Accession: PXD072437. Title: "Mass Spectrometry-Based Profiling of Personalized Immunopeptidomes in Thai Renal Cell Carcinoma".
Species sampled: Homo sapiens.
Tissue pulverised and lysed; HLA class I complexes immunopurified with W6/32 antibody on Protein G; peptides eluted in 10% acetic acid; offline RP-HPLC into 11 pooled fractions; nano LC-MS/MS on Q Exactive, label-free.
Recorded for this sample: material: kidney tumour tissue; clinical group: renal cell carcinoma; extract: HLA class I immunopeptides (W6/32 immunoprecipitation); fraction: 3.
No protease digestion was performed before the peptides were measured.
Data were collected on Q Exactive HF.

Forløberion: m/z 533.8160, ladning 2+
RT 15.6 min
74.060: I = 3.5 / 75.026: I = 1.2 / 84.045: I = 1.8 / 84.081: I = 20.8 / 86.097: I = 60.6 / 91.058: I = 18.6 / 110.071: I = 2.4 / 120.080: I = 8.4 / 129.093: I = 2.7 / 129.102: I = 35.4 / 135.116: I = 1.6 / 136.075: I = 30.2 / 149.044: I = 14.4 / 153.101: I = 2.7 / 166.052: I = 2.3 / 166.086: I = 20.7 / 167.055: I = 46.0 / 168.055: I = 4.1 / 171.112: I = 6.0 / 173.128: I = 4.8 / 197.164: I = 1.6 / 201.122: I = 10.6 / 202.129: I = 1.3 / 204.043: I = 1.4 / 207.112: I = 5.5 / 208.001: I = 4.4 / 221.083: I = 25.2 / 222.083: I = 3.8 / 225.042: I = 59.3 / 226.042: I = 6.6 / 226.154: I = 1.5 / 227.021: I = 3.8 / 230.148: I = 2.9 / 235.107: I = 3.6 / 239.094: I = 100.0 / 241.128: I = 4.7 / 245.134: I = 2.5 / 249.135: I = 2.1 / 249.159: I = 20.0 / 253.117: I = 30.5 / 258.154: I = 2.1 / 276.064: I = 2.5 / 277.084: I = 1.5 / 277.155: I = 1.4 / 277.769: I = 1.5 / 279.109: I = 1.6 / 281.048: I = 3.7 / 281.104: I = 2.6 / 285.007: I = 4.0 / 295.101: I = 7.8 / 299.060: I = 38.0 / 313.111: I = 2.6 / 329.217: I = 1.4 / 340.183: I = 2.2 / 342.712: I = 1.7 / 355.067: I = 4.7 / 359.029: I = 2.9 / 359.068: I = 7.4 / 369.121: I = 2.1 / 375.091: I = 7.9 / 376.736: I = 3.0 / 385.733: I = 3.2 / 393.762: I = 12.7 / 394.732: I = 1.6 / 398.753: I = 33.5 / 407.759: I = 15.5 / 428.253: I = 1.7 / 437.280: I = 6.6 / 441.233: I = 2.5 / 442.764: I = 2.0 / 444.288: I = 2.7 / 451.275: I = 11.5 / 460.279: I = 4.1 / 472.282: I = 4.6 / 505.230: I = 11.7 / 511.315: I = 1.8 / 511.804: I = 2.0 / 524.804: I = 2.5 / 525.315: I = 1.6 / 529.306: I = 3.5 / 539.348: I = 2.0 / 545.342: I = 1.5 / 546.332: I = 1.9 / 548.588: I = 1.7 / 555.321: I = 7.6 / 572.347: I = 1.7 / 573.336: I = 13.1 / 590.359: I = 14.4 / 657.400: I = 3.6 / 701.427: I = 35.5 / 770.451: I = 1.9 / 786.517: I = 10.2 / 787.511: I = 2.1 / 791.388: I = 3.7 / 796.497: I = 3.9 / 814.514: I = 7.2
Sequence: TRTITKLSF
Conf.: 98%
Modified residues: none | Calculated monoisotopic mass: 1065.6182 Da | Bond coverage: 6 of 8 | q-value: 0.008 | Protein: Alpha-2-macroglobulin (A2M, P01023) | Taxon: Homo sapiens | Stretches of unproven order: T1-R2, T3-I4
Ion assignments:
a1	74.060
Imm-K-NH3	84.081
Imm-L/I	86.097
Imm-F	120.080
y1	166.086
y2-H2O	235.107
b2-NH3	241.128
y2	253.117
b2	258.154
int(KLS)	329.217
b7-H2O 2+	398.753
b7 2+	407.759
b8-NH3 2+	442.764
a4	444.288
b8 2+	451.275
b4	472.282
p-H2O 2+	524.804
a5	545.342
b5-H2O	555.321
b5	573.336
b6	701.427
a7	786.517
b7-H2O	796.497
b7	814.514